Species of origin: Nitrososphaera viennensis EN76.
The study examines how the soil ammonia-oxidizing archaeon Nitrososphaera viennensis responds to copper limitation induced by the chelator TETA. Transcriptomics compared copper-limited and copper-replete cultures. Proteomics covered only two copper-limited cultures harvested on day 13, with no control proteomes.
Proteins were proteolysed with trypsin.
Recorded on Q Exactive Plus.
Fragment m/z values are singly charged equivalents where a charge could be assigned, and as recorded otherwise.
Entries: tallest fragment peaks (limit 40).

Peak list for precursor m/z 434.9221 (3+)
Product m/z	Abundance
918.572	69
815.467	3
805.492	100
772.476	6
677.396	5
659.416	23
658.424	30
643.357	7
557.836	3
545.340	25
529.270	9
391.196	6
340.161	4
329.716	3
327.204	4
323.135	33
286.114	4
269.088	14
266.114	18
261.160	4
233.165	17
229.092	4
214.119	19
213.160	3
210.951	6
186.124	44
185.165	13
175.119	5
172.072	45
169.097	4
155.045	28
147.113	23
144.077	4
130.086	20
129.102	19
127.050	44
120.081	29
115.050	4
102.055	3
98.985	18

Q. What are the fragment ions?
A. 102.055 (imm(E)); 120.081 (imm(F)); 129.102 (y1-H2O); 130.086 (y1-NH3); 144.077 (a2); 147.113 (y1); 155.045 (b2-NH3); 172.072 (b2); 185.165 (internal-VL-CO); 186.124 (internal-NV-CO); 213.160 (internal-VL); 214.119 (internal-NV); 229.092 (internal-NN); 233.165 (internal-LF-CO); 261.160 (internal-LF); 269.088 (b3-NH3); 286.114 (b3); 327.204 (internal-NVL); 329.716 (y5²⁺); 545.340 (y4); 557.836 (y9-NH3²⁺); 658.424 (y5); 805.492 (y6); 918.572 (y7)

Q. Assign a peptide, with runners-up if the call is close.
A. {"GNNVLFIRLEK": "99%"}

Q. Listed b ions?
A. b2 and b3.

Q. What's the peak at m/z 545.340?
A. The peak at m/z 545.340 is y4: the last 4 residues (RLEK), charge 1+.